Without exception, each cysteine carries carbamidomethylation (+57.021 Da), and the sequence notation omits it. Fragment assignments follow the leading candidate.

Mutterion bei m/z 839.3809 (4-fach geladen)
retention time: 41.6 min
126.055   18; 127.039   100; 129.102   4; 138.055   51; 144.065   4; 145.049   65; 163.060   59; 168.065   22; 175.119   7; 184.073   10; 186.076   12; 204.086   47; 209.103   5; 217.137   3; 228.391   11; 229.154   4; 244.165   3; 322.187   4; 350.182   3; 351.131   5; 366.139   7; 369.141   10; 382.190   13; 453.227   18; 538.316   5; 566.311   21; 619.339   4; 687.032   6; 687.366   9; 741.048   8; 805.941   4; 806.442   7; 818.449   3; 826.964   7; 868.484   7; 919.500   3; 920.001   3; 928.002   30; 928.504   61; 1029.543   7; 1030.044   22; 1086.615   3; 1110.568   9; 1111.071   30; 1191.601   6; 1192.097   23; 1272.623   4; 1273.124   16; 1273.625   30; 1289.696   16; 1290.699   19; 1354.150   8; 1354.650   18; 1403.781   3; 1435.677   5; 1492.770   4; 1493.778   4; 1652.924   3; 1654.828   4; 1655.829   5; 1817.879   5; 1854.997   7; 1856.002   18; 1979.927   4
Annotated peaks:
ox HexNAc fragment 138.06
ox HexNAc fragment 144.07
ox HexNAc-2H2O 168.07
y(1) 175.12
ox HexNAc-H2O 186.08
ox HexNAc 204.09
a(2) 217.14
int(LHA) 322.19
ox HexHexNAc 366.14
b(3) 382.19
b(4) 453.23
a(5) 538.32
b(5) 566.31
Y1(2+) 928.00
Y1(2+) isotope 928.50
Y2(2+) 1029.54
y(9) 1086.62
Y3(2+) 1110.57
Y4(2+) 1191.60
Y5(2+) 1272.62
Y1 1855.00
Candidate peptides:
- MLHALPHIN(HexNAc2Hex8)VTLHR (high, 90%)
Chemical formula: C138H228N26O67S; Calculated monoisotopic mass: 3353.4954 Da; Bonds covered: 4 of 13; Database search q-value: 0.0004; Measured neutral mass: 3353.494 Da; Residues whose order the peaks leave open: M1-H3, P6-H13

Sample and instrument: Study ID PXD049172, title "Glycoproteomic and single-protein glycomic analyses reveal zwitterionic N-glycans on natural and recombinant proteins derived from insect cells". Species listed for the study: Spodoptera frugiperda and Trichoplusia ni. Sample conditions: strain: Sf9; material: whole cell lysate; medium: IPL-41 medium without additives; time: 4 days; extract: tryptic glycopeptides, IP-HILIC enriched; fraction: IP-HILIC fraction 35. Enzyme: trypsin. The data come from Orbitrap Exploris 480.